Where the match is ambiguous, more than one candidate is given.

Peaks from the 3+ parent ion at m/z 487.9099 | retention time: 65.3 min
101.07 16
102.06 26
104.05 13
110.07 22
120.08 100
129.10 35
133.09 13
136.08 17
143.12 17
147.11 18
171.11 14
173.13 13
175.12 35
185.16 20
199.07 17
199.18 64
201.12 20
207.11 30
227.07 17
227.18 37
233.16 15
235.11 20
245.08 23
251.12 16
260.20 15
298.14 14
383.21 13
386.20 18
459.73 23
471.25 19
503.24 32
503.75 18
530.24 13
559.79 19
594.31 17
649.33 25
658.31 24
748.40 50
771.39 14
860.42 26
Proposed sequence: EDVLSFIQM[Oxidation]HRA
Estimated probability: 0.99
Elemental formula: C63H100N18O20S; Monoisotopic mass: 1460.7082 Da; Error: -0.2 ppm; Share of listed intensity explained: 39%; Bond coverage: 8 of 11; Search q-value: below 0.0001; Order not shown by the fragments: E1-D2, H10-A12
Fragment ions: imm(Q) (101.07); a1 (102.06); imm(M) (104.05); imm(H) (110.07); imm(F) (120.08); b2-18 (227.07); b2 (245.08); y3 (383.21); y6(2+) (386.20); y7(2+) (459.73); y8(2+) (503.24); y4 (530.24); y9(2+) (559.79); y5 (658.31); y6 (771.39)

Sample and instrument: Sample source (organism): Homo sapiens. Experimental condition: strain: HEK293; material: cell lysate; extract: GFP-Trap affinity pull-down. Digestion was done with trypsin. MS/MS on Q Exactive HF-X, fragmentation by HCD.